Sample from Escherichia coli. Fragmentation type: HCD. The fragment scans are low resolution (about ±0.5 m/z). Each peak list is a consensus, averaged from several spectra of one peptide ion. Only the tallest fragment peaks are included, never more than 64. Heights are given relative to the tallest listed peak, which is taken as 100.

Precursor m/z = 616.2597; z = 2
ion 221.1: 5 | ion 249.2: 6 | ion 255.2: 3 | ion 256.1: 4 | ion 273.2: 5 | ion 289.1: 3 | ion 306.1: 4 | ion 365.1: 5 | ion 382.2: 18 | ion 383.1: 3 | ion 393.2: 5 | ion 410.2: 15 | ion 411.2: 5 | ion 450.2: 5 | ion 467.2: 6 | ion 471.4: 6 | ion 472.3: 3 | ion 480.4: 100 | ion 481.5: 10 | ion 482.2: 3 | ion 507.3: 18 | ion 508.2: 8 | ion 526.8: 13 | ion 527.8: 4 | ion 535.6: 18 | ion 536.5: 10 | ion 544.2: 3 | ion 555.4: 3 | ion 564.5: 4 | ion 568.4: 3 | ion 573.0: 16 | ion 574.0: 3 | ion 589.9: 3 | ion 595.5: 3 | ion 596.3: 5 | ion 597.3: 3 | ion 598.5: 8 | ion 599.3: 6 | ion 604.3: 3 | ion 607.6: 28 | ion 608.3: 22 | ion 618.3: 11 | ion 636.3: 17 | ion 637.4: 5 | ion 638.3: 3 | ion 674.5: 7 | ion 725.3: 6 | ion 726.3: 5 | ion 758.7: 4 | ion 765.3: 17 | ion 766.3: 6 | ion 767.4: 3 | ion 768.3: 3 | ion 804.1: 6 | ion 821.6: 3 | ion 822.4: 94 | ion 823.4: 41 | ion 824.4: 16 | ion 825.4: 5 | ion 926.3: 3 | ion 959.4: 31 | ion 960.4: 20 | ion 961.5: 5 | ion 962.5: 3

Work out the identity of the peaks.
306.1,y2
507.3,y5
636.3,y6
765.3,y7
822.4,y8
959.4,y9
480.4,y9 2+
573.0,y11 2+
273.2,b3
410.2,b4
467.2,b5
596.3,b6
725.3,b7
618.3,y6-H2O
255.2,b3-H2O
256.1,b3-NH3
382.2,a4
607.6,precursor-H2O 2+
411.2,b4 isotope
508.2,y5 isotope
637.4,y6 isotope
766.3,y7 isotope
823.4,y8 isotope
960.4,y9 isotope

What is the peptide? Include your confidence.
1. SGQHGEEGGSMR (0.99)